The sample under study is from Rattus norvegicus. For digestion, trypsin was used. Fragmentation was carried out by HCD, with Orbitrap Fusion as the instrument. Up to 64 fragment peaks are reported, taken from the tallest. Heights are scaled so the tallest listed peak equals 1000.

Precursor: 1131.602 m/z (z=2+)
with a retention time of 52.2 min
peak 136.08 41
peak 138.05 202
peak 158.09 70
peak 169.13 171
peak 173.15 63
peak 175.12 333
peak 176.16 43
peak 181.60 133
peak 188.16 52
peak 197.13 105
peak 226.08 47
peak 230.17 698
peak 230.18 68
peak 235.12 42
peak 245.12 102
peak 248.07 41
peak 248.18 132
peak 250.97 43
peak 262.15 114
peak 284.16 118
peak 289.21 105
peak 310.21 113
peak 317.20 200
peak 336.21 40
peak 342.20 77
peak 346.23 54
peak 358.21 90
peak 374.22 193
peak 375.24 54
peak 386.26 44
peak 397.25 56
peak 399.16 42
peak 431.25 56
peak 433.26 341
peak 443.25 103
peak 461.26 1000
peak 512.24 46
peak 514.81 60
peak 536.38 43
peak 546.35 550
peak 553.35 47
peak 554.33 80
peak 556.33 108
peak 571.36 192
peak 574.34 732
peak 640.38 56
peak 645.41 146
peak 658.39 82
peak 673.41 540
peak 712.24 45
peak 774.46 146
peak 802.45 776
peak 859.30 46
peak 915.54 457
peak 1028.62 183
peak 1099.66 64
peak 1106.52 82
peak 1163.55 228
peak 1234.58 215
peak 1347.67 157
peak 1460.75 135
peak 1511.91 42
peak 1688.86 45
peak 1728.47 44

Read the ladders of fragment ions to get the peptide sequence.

Precursor record: m/z 1131.602 | charge 2+ | neutral mass 2261.189 Da.

Start at 19.018 (water plus a proton) and follow the y series from the C-terminus:
y1 175.12: +156.10 = R
y2 262.15: +87.03 = S
y3 375.24: +113.09 = L/I
y5 571.36: +196.12 = a gap that fits P + V (order open)
y6 658.39: +87.03 = S
y? 1106.52: +448.13 = a gap, left open
y? 1163.55: +57.03 = G
y? 1234.58: +71.03 = A
y? 1347.67: +113.09 = L/I
y? 1460.75: +113.08 = L/I
y? 1688.86: +228.11 = a gap that fits D + L/I, or E + V, or M + P (order open)
Interval from the last y ion to the full peptide (MH+): 573.34 = a gap, left open

We read the b series from the N-terminus, starting from a proton (1.007):
b1 317.20: +316.19 = S with the terminal +229.16
b2 374.22: +57.02 = G
b3 461.26: +87.04 = S
b4 574.34: +113.08 = L/I
b5 673.41: +99.07 = V
b6 802.45: +129.04 = E
b7 915.54: +113.09 = L/I
b8 1028.62: +113.08 = L/I
b9 1099.66: +71.04 = A

Sequence with mass gaps: [+229.1629]-SGSLVELLAG[448.13]S[196.12]LSR. Leu and Ile weigh the same, so both are written L.

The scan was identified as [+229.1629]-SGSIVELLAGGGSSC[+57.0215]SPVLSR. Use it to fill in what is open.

- GGSSC[+57.0215]: calculated 448.138, observed 448.13
- PV: calculated 196.121, observed 196.12
The peptide's calculated mass is 2261.189 Da.

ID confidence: 99%
Peak labels: y1-NH3 (158.09); internal PV-CO (169.13); y1 (175.12); internal PV (197.13); cleaved tag (230.17); y2-NH3 (245.12); internal SC[+57.0215] (248.07); y2 (262.15); internal SPV (284.16); a1 (289.21); internal PVL (310.21); b1 (317.20); internal IVE (342.20); a2 (346.23); y3-NH3 (358.21); b2 (374.22); y3 (375.24); internal SPVL (397.25); a3 (433.26); b3-H2O (443.25); b3 (461.26); a4 (546.35); y5-H2O (553.35); y5-NH3 (554.33); b4-H2O (556.33); y5 (571.36); b4 (574.34); y6-H2O (640.38); a5 (645.41); y6 (658.39); b5 (673.41); a6 (774.46); b6 (802.45); b7 (915.54); b8 (1028.62); b9 (1099.66); y11 (1106.52); y12 (1163.55); y13 (1234.58); y14 (1347.67); y15 (1460.75); y17 (1688.86)